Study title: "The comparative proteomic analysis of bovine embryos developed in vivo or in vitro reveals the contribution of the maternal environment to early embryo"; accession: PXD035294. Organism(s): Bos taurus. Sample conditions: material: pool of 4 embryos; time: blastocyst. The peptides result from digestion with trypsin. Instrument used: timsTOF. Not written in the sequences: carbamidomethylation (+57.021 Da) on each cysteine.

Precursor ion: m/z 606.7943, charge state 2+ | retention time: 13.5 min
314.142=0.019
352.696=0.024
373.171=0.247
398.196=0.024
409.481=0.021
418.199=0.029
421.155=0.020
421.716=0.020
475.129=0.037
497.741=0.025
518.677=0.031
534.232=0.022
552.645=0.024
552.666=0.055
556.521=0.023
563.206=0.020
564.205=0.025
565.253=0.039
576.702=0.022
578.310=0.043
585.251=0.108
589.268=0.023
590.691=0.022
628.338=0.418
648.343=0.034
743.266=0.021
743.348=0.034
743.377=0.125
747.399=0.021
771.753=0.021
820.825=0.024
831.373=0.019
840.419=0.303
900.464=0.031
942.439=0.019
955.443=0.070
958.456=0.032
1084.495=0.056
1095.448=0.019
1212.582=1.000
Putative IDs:
#1 KEDPDPLQDR [99%]
Modifications: none
Mass error: -3.4 ppm
Backbone bonds with an ion: 6 of 9
Neutral mass: 1211.574 Da
Assigned peaks: {"b3": 373.171, "b7++": 398.196, "y3": 418.199, "y9-NH3++": 534.232, "b5": 585.251, "y5": 628.338, "y6": 743.377, "y7": 840.419, "y8": 955.443, "y9": 1084.495, "p": 1212.582}